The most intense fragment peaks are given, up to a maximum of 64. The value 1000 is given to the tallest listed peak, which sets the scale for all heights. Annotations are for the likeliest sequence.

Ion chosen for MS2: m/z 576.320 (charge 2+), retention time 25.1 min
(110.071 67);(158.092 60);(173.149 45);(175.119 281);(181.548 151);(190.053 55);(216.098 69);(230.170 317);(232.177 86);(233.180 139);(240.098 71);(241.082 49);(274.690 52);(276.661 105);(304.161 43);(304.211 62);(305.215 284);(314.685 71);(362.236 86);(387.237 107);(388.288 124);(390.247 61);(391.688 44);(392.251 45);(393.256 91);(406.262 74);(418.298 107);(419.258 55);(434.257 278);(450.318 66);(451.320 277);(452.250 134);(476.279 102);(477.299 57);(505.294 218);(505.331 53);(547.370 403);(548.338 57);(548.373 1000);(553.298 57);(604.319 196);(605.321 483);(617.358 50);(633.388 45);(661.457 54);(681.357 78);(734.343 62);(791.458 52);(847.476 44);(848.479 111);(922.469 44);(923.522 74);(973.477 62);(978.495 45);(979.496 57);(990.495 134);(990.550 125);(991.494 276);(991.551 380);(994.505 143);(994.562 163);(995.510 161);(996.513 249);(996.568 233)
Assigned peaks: {"175.119": "y1", "304.161": "y2", "734.343": "y6", "418.298": "b1", "505.331": "b2", "633.388": "b3", "848.479": "b5", "158.092": "y1-NH3", "305.215": "cleaved tag"}
Putative IDs:
  [TMTpro]-LSQSQER, 75%
  [TMTpro]-LSSGQAER, 15%
Observed mass: 1150.625 Da

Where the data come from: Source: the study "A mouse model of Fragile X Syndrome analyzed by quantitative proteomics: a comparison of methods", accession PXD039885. The biological source of the sample is Mus musculus. Conditions of this sample: material: cerebellum; tmt mix: wild type and Fmr1 knockout. Proteins were subjected to digestion with trypsin. Spectra were acquired by HCD fragmentation; the instrument was Orbitrap Eclipse.